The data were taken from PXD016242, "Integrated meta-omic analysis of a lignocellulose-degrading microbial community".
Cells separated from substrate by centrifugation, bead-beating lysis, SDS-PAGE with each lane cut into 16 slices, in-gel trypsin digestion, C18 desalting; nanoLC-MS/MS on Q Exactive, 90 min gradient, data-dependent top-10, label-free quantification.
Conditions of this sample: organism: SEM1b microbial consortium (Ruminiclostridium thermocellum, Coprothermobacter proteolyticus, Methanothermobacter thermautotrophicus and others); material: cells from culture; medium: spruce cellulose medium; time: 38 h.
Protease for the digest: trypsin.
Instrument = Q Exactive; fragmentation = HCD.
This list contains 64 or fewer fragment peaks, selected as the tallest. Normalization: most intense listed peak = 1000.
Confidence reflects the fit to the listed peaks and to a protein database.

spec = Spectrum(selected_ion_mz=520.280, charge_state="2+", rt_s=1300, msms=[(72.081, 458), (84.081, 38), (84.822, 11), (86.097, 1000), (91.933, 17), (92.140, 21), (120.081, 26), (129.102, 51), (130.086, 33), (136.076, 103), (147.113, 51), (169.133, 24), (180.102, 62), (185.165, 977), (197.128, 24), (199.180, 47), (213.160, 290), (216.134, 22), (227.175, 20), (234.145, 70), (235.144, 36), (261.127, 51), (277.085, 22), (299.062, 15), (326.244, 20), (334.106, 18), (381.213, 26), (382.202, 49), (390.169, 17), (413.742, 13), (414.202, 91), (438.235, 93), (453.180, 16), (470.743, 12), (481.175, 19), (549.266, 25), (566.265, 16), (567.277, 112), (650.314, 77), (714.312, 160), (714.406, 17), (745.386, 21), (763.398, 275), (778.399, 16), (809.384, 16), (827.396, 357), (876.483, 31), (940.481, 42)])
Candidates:
  VILM(+15.99)EGFSK - high
Chemical formula: C47H78N10O14S; Intensity explained: 92%; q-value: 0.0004; Order not shown by the fragments: none
What each peak is:
m/z 147.113: y1
m/z 234.145: y2
m/z 381.213: y3
m/z 438.235: y4
m/z 567.277: y5
m/z 714.312: y6
m/z 827.396: y7
m/z 414.202: y7^2+
m/z 940.481: y8
m/z 470.743: y8^2+
m/z 213.160: b2
m/z 326.244: b3
m/z 129.102: y1-H2O
m/z 130.086: y1-NH3
m/z 216.134: y2-H2O
m/z 549.266: y5-H2O
m/z 650.314: y6-CH4SO
m/z 763.398: y7-CH4SO
m/z 809.384: y7-H2O
m/z 382.202: y7-CH4SO^2+
m/z 876.483: y8-CH4SO
m/z 185.165: a2
m/z 199.180: internal IL-CO
m/z 227.175: internal IL
m/z 261.127: internal LM(+15.99)
m/z 277.085: internal M(+15.99)E
m/z 334.106: internal M(+15.99)EG
m/z 390.169: internal LM(+15.99)E
m/z 481.175: internal M(+15.99)EGF
m/z 72.081: V immonium
m/z 84.081: K-NH3 immonium
m/z 86.097: L/I immonium
m/z 120.081: F immonium